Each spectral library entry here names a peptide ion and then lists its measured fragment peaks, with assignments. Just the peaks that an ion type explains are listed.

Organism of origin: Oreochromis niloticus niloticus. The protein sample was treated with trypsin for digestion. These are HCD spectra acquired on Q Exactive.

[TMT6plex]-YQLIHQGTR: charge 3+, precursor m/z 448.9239
101.071 50 Imm-Q
110.071 999 Imm-H
112.087 92 Imm-R-17
136.076 103 Imm-Y
158.092 99 y1-17
175.119 250 y1
230.170 410 intact tag
266.125 65 int(HQ)
276.166 30 y2
299.656 87 y5(2+)
333.188 112 y3
365.238 31 a1
393.233 136 b1
443.235 34 y4-18
444.219 57 y4-17
461.246 194 y4
493.297 56 a2
521.292 467 b2
598.305 175 y5
606.381 90 a3
634.376 229 b3
711.391 43 y6
747.461 68 b4
Posterior probability: 99%

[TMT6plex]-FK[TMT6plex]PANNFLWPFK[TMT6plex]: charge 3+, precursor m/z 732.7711
120.081 590 Imm-F
141.102 56 int(PA-28)
159.091 346 Imm-W
169.096 46 int(PA)
230.170 999 intact tag
310.702 92 y3(2+)
376.275 649 y1
377.238 42 b1
508.817 114 b5(2+)
523.344 171 y2
565.839 550 b6(2+)
620.397 819 y3
639.373 551 b7(2+)
695.915 198 b8(2+)
734.497 53 b2
789.450 66 y4-17
806.477 168 y4
1130.674 54 b6
Posterior probability: 99%